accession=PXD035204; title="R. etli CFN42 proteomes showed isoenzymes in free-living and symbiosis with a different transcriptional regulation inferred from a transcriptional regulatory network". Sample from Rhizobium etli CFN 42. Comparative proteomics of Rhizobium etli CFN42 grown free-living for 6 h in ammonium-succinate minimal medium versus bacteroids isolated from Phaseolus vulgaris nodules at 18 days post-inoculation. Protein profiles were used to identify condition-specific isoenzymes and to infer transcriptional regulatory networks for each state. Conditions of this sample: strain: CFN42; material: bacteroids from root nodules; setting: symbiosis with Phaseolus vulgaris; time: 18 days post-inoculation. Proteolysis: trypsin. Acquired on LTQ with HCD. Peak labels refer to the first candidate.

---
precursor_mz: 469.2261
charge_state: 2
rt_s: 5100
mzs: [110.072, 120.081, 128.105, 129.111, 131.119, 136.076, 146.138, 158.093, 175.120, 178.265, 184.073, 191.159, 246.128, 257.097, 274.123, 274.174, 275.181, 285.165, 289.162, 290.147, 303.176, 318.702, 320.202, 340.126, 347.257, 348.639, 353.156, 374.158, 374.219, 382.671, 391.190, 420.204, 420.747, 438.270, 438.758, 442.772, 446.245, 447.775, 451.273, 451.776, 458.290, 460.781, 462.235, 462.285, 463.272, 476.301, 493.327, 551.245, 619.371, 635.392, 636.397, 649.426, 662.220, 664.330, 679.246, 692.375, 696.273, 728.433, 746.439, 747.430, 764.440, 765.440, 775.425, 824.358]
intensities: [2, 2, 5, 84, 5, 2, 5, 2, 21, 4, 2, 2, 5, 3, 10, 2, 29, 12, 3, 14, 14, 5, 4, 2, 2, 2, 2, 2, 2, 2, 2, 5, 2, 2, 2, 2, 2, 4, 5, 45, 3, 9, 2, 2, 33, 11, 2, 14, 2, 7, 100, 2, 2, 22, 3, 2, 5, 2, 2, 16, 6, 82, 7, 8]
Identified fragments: y1-NH3+ = 158.093, y1+ = 175.120, a2+ = 246.128, b2+ = 274.123, y3+ = 289.162, y4+ = 420.204, y5+ = 551.245, y6+ = 664.330, y7+ = 824.358
Matches:
* LC[Carbamidomethyl]IMMGGR - high, 90%
Modifications: carbamidomethylation on C2 | Calculated mass: 936.4343 Da | Bonds covered: 6 of 7 | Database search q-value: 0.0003 | Protein match: ATP-dependent zinc metalloprotease FtsH (ftsH, Q2K4M2) | Location: 472-479 | Protein's organism: Rhizobium etli | Measured neutral mass: 936.438 Da